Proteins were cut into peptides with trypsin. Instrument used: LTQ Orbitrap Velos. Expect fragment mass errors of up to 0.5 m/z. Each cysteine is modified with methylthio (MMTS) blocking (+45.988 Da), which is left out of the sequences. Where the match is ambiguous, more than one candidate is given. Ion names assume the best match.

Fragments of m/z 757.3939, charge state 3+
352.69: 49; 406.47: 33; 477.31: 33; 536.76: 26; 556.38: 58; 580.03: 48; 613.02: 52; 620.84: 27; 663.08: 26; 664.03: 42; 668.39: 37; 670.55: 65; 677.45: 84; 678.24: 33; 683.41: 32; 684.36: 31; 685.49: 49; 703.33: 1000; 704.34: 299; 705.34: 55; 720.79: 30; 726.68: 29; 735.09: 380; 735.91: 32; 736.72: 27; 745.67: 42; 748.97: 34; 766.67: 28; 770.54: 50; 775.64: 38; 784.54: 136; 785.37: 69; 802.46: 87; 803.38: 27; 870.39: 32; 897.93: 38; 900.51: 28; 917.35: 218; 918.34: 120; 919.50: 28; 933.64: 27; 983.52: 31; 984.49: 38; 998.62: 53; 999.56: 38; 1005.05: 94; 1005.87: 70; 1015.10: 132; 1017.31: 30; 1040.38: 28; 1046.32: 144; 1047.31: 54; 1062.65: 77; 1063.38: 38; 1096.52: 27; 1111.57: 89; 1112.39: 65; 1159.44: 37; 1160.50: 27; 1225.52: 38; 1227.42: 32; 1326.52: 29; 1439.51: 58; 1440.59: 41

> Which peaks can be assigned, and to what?
y4 = 477.31, y6 = 703.33, y7 = 802.46, y8 = 917.35, y9 = 1046.32, y10 = 1159.44, y18²⁺ = 1015.10, b10 = 1111.57, b10²⁺ = 556.38, b11²⁺ = 613.02, b12²⁺ = 677.45, b13²⁺ = 735.09, b14²⁺ = 784.54, b18²⁺ = 998.62, b19²⁺ = 1062.65, y6 M+1 = 704.34, y7 M+1 = 803.38, y8 M+1 = 918.34, y9 M+1 = 1047.31, b10 M+1 = 1112.39, y10 M+1 = 1160.50

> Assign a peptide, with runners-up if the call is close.
IKPIVDSTWALEDVPEAMQK [99%]

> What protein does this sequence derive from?
Enoyl reductase (ER) domain-containing protein (BEMITA_LOCUS11031, A0A9P0F530), residues 348 to 367.

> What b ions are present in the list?
b10, b11, b12, b13, b14, b18 and b19.

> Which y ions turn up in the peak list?
y4, y6, y7, y8, y9, y10 and y18.

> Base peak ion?
The signal at m/z 703.33 is annotated y6: the last 6 residues (PEAMQK), charge 1+.